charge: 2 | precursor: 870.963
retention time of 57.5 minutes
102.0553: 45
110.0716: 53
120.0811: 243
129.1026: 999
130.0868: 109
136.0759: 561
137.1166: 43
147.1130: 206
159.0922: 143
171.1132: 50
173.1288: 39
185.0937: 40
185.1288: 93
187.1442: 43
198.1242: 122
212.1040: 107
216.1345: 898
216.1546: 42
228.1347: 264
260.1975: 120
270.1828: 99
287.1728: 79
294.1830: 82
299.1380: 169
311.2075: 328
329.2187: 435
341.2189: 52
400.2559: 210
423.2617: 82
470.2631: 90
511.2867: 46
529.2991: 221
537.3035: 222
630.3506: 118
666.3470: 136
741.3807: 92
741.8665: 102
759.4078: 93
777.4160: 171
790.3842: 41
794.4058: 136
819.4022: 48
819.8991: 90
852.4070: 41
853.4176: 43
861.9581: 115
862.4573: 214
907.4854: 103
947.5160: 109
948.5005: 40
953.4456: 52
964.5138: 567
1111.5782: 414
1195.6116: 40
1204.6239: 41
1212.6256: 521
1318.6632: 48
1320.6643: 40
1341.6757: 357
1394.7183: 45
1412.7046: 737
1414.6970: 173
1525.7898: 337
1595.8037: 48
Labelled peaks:
* 147.1130 = y1
* 260.1975 = y2
* 423.2617 = y3
* 537.3035 = y4
* 666.3470 = y5
* 794.4058 = y6
* 907.4854 = y7
* 964.5138 = y8
* 1111.5782 = y9
* 1212.6256 = y10
* 1341.6757 = y11
* 1412.7046 = y12
* 1525.7898 = y13
* 216.1345 = b2
* 329.2187 = b3
* 400.2559 = b4
* 529.2991 = b5
* 630.3506 = b6
* 777.4160 = b7
* 947.5160 = b9
* 1204.6239 = b11
* 1318.6632 = b12
* 129.1026 = y1-H2O
* 130.0868 = y1-NH3
* 1195.6116 = y10-NH3
* 198.1242 = b2-H2O
* 311.2075 = b3-H2O
* 511.2867 = b5-H2O
* 759.4078 = b7-H2O
* 861.9581 = p-H2O++
* 862.4573 = p-NH3++
* 171.1132 = int(GL)
* 185.1288 = int(IA)
* 102.0553 = E immonium
* 120.0811 = F immonium
* 136.0759 = Y immonium
Assignment: SKIAETFGLQENYIK - high
Modifications: none | Molecular formula: C79H125N19O25 | Calculated monoisotopic mass: 1739.9094 Da | Share of listed intensity explained: 81% | Source protein: NEDD8 ultimate buster 1 (NUB1, Q9Y5A7) | Location: 114-128 | Residues the ladder does not order: S1-K2

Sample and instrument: The origin of the sample is Homo sapiens. The protein sample was treated with trypsin for digestion. The peptide ions were fragmented by HCD.